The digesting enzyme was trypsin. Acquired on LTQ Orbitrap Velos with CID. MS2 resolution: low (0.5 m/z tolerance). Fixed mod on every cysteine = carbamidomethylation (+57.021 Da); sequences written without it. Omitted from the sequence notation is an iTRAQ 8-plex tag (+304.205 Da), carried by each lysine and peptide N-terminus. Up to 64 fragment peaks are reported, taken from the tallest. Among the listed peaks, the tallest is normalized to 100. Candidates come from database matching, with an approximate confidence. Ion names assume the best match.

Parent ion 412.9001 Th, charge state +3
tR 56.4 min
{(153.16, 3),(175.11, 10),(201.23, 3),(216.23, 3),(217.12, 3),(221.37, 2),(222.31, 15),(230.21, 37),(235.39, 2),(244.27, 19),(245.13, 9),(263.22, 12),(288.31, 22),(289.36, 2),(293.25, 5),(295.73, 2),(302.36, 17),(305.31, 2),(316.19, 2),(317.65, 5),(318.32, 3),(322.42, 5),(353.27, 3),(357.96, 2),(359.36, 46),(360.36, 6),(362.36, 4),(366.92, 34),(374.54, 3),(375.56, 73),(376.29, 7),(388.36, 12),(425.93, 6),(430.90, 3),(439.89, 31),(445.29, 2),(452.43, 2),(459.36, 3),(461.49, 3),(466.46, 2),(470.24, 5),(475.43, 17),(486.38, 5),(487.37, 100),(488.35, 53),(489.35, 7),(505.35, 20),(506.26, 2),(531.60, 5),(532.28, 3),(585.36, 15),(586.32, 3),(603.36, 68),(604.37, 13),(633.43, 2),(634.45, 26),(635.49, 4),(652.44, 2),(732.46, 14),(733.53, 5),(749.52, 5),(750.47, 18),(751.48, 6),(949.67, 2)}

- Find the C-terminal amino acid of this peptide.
  Arginine [R].

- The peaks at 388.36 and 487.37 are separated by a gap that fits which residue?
  Gap 99.01: valine (V), residue mass 99.07.

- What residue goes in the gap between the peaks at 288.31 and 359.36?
  The match is alanine (A): gap 71.05, residue mass 71.04.

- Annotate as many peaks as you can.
  b2 = 487.37, b4^2 or y6^2 = 375.56, y5 = 603.36, y3 = 359.36, b5^2 = 439.89, b3 = 634.45, y2 = 288.31, b2^2 = 244.27, y6 = 750.47, y5^2 = 302.36, b6^2 = 475.43, y5-H2O = 585.36, y6-H2O = 732.46, y5 13C = 604.37, b1 = 388.36, y1 = 175.11, y6 13C = 751.48, y5-H2O^2 = 293.25, y6-H2O 13C = 733.53, b4 = 749.52, b3 13C = 635.49, b5-H2O^2 = 430.90, a2 = 459.36, b6 = 949.67

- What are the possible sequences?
  T(-h2o)VFDEAIR, probability 0.85 or something unlisted, probability 0.15